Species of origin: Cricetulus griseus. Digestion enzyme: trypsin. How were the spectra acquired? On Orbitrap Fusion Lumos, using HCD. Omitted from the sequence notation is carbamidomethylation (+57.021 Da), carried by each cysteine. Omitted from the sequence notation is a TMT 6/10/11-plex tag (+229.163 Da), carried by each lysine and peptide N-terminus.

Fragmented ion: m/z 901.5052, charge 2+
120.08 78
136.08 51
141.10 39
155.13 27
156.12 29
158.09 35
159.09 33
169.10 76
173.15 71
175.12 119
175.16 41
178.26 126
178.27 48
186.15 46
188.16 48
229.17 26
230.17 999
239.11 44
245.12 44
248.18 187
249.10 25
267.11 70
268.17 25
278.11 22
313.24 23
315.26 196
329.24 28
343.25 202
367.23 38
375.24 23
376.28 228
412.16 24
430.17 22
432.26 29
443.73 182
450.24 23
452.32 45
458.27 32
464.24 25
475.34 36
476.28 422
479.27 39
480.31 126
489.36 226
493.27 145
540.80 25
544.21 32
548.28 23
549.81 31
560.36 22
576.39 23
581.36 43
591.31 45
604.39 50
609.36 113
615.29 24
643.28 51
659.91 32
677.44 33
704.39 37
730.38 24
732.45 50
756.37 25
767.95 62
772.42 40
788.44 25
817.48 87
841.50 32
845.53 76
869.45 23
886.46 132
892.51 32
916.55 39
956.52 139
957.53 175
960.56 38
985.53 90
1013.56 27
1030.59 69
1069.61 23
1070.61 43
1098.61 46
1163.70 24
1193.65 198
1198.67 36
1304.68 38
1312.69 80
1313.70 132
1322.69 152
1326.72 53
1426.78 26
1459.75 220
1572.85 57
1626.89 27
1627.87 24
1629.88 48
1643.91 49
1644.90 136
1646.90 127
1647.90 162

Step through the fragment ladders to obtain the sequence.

For the precursor at m/z 901.5052 in charge state 2+, the neutral mass is 1800.996 Da.

Beginning at water plus a proton (19.018), read the y ions from the C-terminus:
y1 175.12: +156.10 = R
y3 375.24: +200.12 = a gap consistent with L/I + S, or T + V
y4 476.28: +101.04 = T
y5 591.31: +115.03 = D
y6 704.39: +113.08 = L/I
y7 817.48: +113.09 = L/I
y8 916.55: +99.07 = V
y9 1030.59: +114.04 = N
y10 1193.65: +163.06 = Y
y11 1322.69: +129.04 = E
y12 1459.75: +137.06 = H
Intact peptide (MH+) less the final y ion: 342.25 = L/I with the terminal +229.16

Starting from a proton (1.007), the b series reads from the N-terminus:
b1 343.25: +342.24 = L/I with the terminal +229.16
b2 480.31: +137.06 = H
b3 609.36: +129.05 = E
b4 772.42: +163.06 = Y
b5 886.46: +114.04 = N
b6 985.53: +99.07 = V
b7 1098.61: +113.08 = L/I
b9 1326.72: +228.11 = a gap consistent with D + L/I, or E + V, or M + P

Sequence with mass gaps: LHEYNVLLDT<200.12>R. Leu and Ile weigh the same, so both are written L.

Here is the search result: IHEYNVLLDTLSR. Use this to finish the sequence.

200.12: LS, 200.116 by calculation
Whole peptide: calculated 1800.994 Da, measured 1800.996.

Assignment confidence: 99%
Marked peaks: tag ion at 230.17, y4 at 476.28, y12 at 1459.75, b1 at 343.25, y10 at 1193.65, a1 at 315.26, a6 at 957.53, y11 at 1322.69, b6^2 at 493.27, b5 at 886.46, b2 at 480.31, y1 at 175.12, b3 at 609.36, b6 at 985.53, y7 at 817.48, y9 at 1030.59, b9 at 1326.72, immonium Y at 136.08, b7 at 1098.61, a2 at 452.32, y5 at 591.31, y2-NH3 at 245.12, a3 at 581.36, a7 at 1070.61, b4 at 772.42, y8 at 916.55, y11-H2O at 1304.68, y6 at 704.39, y1-NH3 at 158.09, internal HEYN at 544.21, y4-H2O at 458.27, b7^2 at 549.81, y9-NH3 at 1013.56, y12^2 at 730.38, internal HEY-H2O at 412.16, y3 at 375.24, internal HEY at 430.17